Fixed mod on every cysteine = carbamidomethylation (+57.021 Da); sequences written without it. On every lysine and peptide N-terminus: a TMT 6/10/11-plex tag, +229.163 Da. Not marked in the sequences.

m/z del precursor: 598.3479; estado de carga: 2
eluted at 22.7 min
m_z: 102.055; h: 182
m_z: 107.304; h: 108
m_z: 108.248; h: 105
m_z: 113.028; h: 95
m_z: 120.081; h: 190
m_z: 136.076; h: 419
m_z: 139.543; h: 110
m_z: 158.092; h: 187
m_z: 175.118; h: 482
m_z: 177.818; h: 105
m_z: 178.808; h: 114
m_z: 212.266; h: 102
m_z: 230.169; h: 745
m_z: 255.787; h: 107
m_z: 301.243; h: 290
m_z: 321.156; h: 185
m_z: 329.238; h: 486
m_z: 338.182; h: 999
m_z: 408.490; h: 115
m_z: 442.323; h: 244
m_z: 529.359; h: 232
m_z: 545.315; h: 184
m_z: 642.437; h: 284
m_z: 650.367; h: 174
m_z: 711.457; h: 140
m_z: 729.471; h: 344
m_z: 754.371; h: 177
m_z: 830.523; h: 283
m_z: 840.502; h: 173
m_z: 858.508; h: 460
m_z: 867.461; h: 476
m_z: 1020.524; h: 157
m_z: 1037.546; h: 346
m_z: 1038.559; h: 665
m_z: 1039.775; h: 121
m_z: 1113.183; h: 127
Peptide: VISLSEYR - 99%
Elemental formula: C51[13C]4H91N12[15N]O16; Monoisotopic mass: 1194.6811 Da; Precursor error: +0.1 ppm; Share of listed intensity explained: 67%; Order taken from the database: none
Ion assignments: 102.055 (imm. E), 136.076 (imm. Y), 158.092 (y1-NH3), 175.118 (y1), 230.169 (tag ion), 301.243 (a1), 321.156 (y2-NH3), 329.238 (b1), 338.182 (y2), 442.323 (b2), 529.359 (b3), 642.437 (b4), 711.457 (b5-H2O), 729.471 (b5), 754.371 (y6), 840.502 (b6-H2O), 858.508 (b6), 867.461 (y7)

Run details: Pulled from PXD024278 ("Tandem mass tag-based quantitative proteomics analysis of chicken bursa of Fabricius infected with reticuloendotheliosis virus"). The biological material was derived from Gallus gallus. The sample: strain: specific-pathogen-free chicken; material: bursa of Fabricius; fraction: 8. The sample was digested using trypsin. Mass spectrometer: Q Exactive Plus. Fragmentation method: HCD.